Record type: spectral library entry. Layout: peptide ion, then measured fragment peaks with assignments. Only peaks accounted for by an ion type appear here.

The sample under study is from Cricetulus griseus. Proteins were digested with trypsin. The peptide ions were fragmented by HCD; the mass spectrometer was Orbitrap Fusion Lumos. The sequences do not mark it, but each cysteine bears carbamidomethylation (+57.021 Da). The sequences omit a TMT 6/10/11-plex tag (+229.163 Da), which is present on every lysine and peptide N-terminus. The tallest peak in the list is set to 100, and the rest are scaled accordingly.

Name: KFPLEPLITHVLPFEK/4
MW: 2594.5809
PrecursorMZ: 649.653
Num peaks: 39
120.081 2 imm F
183.149 5 int(PL-CO)
211.119 5 int(TH-CO)
211.144 7 int(PL)
217.134 6 int(FP-CO)
230.171 17 cleaved tag
239.114 4 int(TH)
245.129 3 int(FP)
294.218 2 b1²⁺
324.229 3 int(PLI)
338.183 3 int(THV)
367.753 5 b2²⁺
375.224 9 y4²⁺
376.277 22 y1
425.276 2 int(PLIT)
472.821 10 b4²⁺
487.309 2 y2-H2O
505.320 20 y2
537.343 56 b5²⁺
545.674 6 b10³⁺
585.869 34 b6²⁺
587.429 5 b1
642.411 100 b7²⁺
652.388 23 y3
698.953 51 b8²⁺
734.498 6 b2
740.472 47 b9-H2O²⁺
749.440 87 y4
749.479 28 b9²⁺
749.978 29 b9²⁺+i
862.525 23 y5
944.635 4 b4
961.593 5 y6
1045.682 2 a5
1073.676 21 b5
1283.814 5 b7
1396.896 3 b8
1479.933 3 b9-H2O
1497.945 3 b9
Conf.: confident

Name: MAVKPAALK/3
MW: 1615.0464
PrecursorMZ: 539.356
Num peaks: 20
230.170 100 cleaved tag
333.216 6 a1
361.211 9 b1
376.276 44 y1
432.248 12 b2
444.791 19 b4²⁺
489.361 9 y2
503.321 5 a3
528.836 7 b6²⁺
531.317 11 b3
560.397 10 y3
564.355 8 b7²⁺
592.911 4 y7²⁺
593.414 5 y7²⁺+i
620.895 4 b8²⁺
621.399 5 b8²⁺+i
628.429 7 y8²⁺
628.931 7 y8²⁺+i
631.435 6 y4
728.488 43 y5
Conf.: confident

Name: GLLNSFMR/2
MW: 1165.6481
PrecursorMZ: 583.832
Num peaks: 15
120.081 88 imm F
158.092 11 y1-NH3
175.119 46 y1
230.170 100 cleaved tag
287.191 14 b1
289.133 10 y2-NH3
372.281 9 a2
400.276 23 b2
513.360 18 b3
627.406 10 b4
686.439 10 a5
696.424 8 b5-H2O
714.434 25 b5
833.507 6 a6
861.502 7 b6
Conf.: confident

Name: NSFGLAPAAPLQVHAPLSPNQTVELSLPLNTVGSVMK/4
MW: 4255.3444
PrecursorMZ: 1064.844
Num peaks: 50
169.097 9 int(AP)
173.129 6 int(LS-CO)
183.149 16 int(PL-CO)
201.123 7 int(LS)
209.103 5 int(HA)
211.144 14 int(PL)
212.103 10 int(PN)
230.170 29 cleaved tag
240.134 13 int(APA)
325.188 14 int(PLN)
339.203 14 int(PLQ)
340.162 10 int(PNQ)
344.214 6 b1
376.277 29 y1
426.235 9 int(PLNT)
431.246 6 b2
507.317 39 y2
578.316 8 b3
606.385 12 y3
635.336 23 b4
646.368 13 int(PLQVHA)
693.418 15 y4
720.425 10 a5
748.420 49 b5
750.438 55 y5
791.461 5 a6
816.958 15 b14²⁺
819.457 100 b6
849.507 17 y6
852.477 22 b15²⁺
852.978 27 b15²⁺+i
950.554 11 y7
957.544 8 b17²⁺
958.047 10 b17²⁺+i
987.549 20 b8
992.056 6 b18-H2O²⁺
992.557 15 b18-NH3²⁺
1001.061 8 b18²⁺
1001.562 15 b18²⁺+i
1058.584 48 b9
1212.658 8 b22-NH3²⁺
1256.723 7 y10-H2O
1257.718 8 y10-NH3
1268.720 5 b11
1274.735 48 y10
1396.780 10 b12
1495.848 13 b13
1496.852 13 b13+i
1632.908 7 b14
1703.944 7 b15
Conf.: confident

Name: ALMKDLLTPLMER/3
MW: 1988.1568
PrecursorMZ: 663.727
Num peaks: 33
175.119 63 y1
183.149 13 int(PL-CO)
211.144 18 int(PL)
230.170 75 cleaved tag
261.090 9 int(ME)
273.212 21 a1
287.135 6 y2-NH3
301.207 39 b1
386.297 10 a2
414.291 26 b2
418.176 10 y3-NH3
451.799 7 b4²⁺
471.227 6 int(PLME)
509.312 100 b5²⁺
545.333 12 b3
565.854 49 b6²⁺
622.396 40 b7²⁺
628.313 7 y5-NH3
645.339 43 y5
672.920 37 b8²⁺
717.415 6 int(LMKD)
722.926 6 y10²⁺
746.387 16 y6
777.987 18 b10²⁺
788.445 14 y11²⁺
844.983 8 y12²⁺
845.487 14 y12²⁺+i
859.477 19 y7
972.556 57 y8
1017.613 8 b5
1087.582 17 y9
1130.699 6 b6
1243.787 6 b7
Conf.: confident

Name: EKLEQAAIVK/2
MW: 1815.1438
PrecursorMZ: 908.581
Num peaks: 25
230.170 100 cleaved tag
331.218 6 a1
359.213 8 b1
376.277 52 y1
475.344 24 y2
579.350 9 b6²⁺
588.429 10 y3
614.870 11 b7²⁺
659.466 10 y4
688.477 7 a2
716.472 19 b2
730.503 9 y5
801.560 7 a3
829.556 10 b3
858.563 6 y6
958.597 14 b4
1058.660 5 a5
1059.664 5 a5+i
1086.656 17 b5
1087.660 21 b5+i
1157.694 22 b6
1158.697 26 b6+i
1228.733 23 b7
1341.816 11 b8
1440.885 6 b9
Conf.: confident